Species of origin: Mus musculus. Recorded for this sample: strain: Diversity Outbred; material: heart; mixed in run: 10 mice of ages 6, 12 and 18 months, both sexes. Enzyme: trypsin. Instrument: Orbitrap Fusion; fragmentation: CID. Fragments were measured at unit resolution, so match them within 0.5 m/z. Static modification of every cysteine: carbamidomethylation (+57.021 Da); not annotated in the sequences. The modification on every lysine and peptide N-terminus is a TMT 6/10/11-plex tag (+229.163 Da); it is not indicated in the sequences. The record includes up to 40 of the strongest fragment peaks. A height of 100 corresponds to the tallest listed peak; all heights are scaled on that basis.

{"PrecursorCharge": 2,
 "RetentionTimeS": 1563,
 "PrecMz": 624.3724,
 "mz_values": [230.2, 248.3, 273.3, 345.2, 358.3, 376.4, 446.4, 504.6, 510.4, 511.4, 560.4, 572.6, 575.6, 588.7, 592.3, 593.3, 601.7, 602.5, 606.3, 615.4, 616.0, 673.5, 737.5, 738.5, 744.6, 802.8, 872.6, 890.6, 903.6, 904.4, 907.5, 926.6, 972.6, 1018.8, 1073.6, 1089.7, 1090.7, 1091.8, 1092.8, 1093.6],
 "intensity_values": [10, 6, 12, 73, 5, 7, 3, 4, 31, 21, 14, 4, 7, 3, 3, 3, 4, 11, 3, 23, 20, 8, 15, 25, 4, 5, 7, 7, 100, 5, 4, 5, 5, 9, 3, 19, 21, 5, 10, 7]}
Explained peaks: y1 at 376.4, y2 at 504.6, y3 at 575.6, y6 at 903.6, b1 at 345.2, b2 at 446.4, b3 at 560.4, b4 at 673.5, b5 at 744.6, b6 at 872.6, y1-H2O at 358.3, precursor-H2O++ at 615.4
Leading candidate: N[Deamidated]TNIAQK - 0.99
PTMs: deamidation on N1
Precursor mass error: +1.2 ppm
Share of listed intensity explained: 48%
Protein: Desmoplakin (Dsp, E9Q557)
Precursor neutral mass: 1246.730 Da